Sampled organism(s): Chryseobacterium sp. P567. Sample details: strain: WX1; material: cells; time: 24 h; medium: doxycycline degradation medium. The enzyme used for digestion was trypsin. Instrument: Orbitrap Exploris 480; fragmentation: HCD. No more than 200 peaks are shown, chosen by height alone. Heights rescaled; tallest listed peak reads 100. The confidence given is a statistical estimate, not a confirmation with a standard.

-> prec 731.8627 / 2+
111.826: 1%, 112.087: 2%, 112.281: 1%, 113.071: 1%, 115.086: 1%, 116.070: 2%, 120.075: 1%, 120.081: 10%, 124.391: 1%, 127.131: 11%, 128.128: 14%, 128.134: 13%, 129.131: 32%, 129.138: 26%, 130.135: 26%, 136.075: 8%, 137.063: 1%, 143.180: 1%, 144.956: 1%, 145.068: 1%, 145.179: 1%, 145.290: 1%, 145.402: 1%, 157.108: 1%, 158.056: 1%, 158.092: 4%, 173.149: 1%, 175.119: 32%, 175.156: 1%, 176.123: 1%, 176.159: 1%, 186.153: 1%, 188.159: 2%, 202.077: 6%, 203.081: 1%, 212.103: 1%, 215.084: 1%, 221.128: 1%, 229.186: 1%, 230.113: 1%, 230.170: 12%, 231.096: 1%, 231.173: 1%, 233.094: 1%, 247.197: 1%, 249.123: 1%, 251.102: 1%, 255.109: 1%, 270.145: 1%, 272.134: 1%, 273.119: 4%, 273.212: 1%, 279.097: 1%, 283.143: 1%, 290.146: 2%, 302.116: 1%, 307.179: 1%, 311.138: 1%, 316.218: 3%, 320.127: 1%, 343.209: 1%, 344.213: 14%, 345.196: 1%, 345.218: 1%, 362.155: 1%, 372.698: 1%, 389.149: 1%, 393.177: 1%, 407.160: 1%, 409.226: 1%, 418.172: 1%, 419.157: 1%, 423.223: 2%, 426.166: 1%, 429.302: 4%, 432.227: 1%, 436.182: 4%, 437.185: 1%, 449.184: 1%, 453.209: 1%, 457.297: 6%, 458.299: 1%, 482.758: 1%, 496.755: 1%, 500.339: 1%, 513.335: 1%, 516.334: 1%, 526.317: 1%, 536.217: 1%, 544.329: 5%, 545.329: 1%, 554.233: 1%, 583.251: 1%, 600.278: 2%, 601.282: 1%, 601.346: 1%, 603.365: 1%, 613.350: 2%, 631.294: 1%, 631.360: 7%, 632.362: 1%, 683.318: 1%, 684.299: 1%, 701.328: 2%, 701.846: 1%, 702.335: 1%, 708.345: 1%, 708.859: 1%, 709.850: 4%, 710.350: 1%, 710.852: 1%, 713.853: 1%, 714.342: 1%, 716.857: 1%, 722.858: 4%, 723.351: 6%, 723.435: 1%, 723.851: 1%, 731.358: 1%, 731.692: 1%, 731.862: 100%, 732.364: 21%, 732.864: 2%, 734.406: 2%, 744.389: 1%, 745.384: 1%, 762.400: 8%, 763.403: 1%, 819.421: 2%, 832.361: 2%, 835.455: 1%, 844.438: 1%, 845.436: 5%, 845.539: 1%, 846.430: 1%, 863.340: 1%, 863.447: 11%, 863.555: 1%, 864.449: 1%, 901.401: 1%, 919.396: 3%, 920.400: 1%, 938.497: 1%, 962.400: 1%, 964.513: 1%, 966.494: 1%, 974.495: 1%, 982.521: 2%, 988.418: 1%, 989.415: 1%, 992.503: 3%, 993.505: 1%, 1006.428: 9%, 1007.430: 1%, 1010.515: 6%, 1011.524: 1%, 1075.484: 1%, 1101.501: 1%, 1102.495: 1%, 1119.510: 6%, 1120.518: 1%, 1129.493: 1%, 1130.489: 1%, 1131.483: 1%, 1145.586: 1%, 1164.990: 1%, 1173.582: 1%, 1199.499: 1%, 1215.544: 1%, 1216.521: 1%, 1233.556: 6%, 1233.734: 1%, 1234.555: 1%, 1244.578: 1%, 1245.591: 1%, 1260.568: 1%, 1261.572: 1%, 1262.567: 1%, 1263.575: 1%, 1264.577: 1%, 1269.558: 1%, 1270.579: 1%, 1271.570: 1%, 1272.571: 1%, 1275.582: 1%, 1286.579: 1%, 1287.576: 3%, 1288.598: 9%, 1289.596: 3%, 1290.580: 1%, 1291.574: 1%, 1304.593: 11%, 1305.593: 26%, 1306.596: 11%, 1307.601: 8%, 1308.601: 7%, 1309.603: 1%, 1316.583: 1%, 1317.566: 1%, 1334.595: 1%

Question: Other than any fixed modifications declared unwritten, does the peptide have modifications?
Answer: Yes. To report: a TMT 6/10/11-plex tag on the N-terminus.

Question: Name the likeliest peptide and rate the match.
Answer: (tmt)-NLSSMTFYDR
Conf.: 0.99
Runners-up: none close

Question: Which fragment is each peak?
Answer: 175.119 y1 | 290.146 y2 | 453.209 y3 | 600.278 y4 | 701.328 y5 | 832.361 y6 | 919.396 y7 | 1006.428 y8 | 1119.510 y9 | 344.213 b1 | 457.297 b2 | 544.329 b3 | 631.360 b4 | 762.400 b5 | 863.447 b6 | 1010.515 b7 | 1173.582 b8 | 1288.598 b9 | 157.108 y1-H2O | 158.092 y1-NH3 | 272.134 y2-H2O | 273.119 y2-NH3 | 436.182 y3-NH3 | 583.251 y4-NH3 | 683.318 y5-H2O | 684.299 y5-NH3 | 988.418 y8-H2O | 1101.501 y9-H2O | 526.317 b3-H2O | 613.350 b4-H2O | 744.389 b5-H2O | 845.436 b6-H2O | 992.503 b7-H2O | 316.218 a1 | 429.302 a2 | 516.334 a3 | 603.365 a4 | 734.406 a5 | 835.455 a6 | 982.521 a7 | 1145.586 a8 | 722.858 p-H2O²⁺ | 723.351 p-NH3²⁺ | 731.862 p²⁺ | 215.084 int. MT-H2O | 221.128 int. TF-CO | 233.094 int. MT | 249.123 int. TF | 251.102 int. YD-CO | 279.097 int. YD | 283.143 int. FY-CO | 302.116 int. SMT-H2O | 311.138 int. FY | 320.127 int. SMT | 407.160 int. SSMT | 426.166 int. FYD | 112.087 Imm-R-NH3 | 120.081 Imm-F | 136.075 Imm-Y | 230.170 tag ion | 127.131 reporter | 128.128 reporter | 128.134 reporter | 129.131 reporter | 129.138 reporter | 130.135 reporter | 176.123 y1 iso1 | 231.173 tag ion iso1 | 345.218 b1 iso1 | 437.185 y3-NH3 iso1 | 458.299 b2 iso1 | 545.329 b3 iso1 | 601.282 y4 iso1 | 632.362 b4 iso1 | 702.335 y5 iso1 | 723.851 p-NH3²⁺ iso1 | 732.364 p²⁺ iso1 | 732.864 p²⁺ iso2 | 763.403 b5 iso1 | 864.449 b6 iso1 | 920.400 y7 iso1 | 989.415 y8-H2O iso1 | 993.505 b7-H2O iso1 | 1007.430 y8 iso1 | 1011.524 b7 iso1 | 1102.495 y9-H2O iso1 | 1120.518 y9 iso1 | 1289.596 b9 iso1

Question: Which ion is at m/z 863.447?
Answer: Peak m/z 863.447 -> b6: the first 6 residues (NLSSMT), charge 1+.

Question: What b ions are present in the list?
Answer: b1, b2, b3, b4, b5, b6, b7, b8 and b9.

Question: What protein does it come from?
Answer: Phenylacetic acid degradation bifunctional protein PaaZ (paaZ, A0AAD0YY87, Chryseobacterium indologenes), residues 55 to 64; number of other genes with the same peptide: 3.

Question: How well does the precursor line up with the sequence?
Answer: Theoretical m/z = 731.8635, thus error = -1.1 ppm.